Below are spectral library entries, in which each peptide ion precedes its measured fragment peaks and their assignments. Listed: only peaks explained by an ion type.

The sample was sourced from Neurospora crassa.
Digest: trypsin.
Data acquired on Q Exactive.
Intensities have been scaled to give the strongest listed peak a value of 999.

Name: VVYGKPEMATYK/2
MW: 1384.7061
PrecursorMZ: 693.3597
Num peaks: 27
129.103 999 y1-H2O
130.087 140 y1-NH3
136.076 585 Imm-Y
147.113 218 y1
171.150 682 a2
186.124 348 int(GK)
199.108 28 int(PE-CO)
199.144 364 b2
227.103 143 int(PE)
310.178 130 y2
320.161 28 int(VYG)
349.188 118 int(YGK)
358.146 106 int(PEM)
411.224 118 y3
419.227 36 b4
429.181 108 int(PEMA)
482.260 80 y4
484.253 28 y8²⁺
530.229 82 int(PEMAT)
594.288 84 y10²⁺
613.298 118 y5
643.828 26 y11²⁺
742.349 32 y6
821.378 97 y7-H2O
839.399 645 y7
1024.521 114 y9
1187.568 94 y10
Chance of being right: 99%

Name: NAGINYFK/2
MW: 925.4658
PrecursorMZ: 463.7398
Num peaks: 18
120.081 999 Imm-F
129.103 870 y1-H2O
130.087 350 y1-NH3
136.076 403 Imm-Y
147.113 541 y1
158.093 942 a2
169.061 112 b2-NH3
186.088 369 b2
243.110 104 b3
285.156 396 int(GIN)
294.182 427 y2
391.198 86 int(INY)
425.183 102 int(NYF)
457.245 242 y3
554.265 136 y4-NH3
571.289 311 y4
684.373 85 y5
741.394 203 y6
Chance of being right: 99%

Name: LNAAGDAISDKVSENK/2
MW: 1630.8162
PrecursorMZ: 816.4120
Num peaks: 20
129.103 534 y1-H2O
147.114 113 y1
200.141 66 a2
211.109 154 b2-NH3
228.135 999 b2
244.094 119 int(AGD)
244.131 125 y2-NH3
257.125 108 int(NAA)
261.157 241 y2
299.172 736 b3
315.133 139 int(AAGD)
477.231 368 y4
576.304 170 y5
704.399 227 y6
906.454 467 y8
1019.538 250 y9
1090.576 171 y10
1262.627 235 y12
1333.667 59 y13
1404.707 61 y14
Chance of being right: 99%

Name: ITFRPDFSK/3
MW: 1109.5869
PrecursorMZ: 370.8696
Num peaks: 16
112.088 60 Imm-R-NH3
120.081 581 Imm-F
129.103 999 y1-H2O
130.087 514 y1-NH3
147.113 468 y1
187.144 161 a2
197.129 316 b2-H2O
215.140 74 b2
216.136 103 y2-H2O
234.146 244 y2
369.189 55 int(RPD)
381.213 118 y3
405.225 163 int(TFR)
448.732 106 y7²⁺
499.258 88 y8²⁺
516.257 266 int(FRPD)
Chance of being right: 99%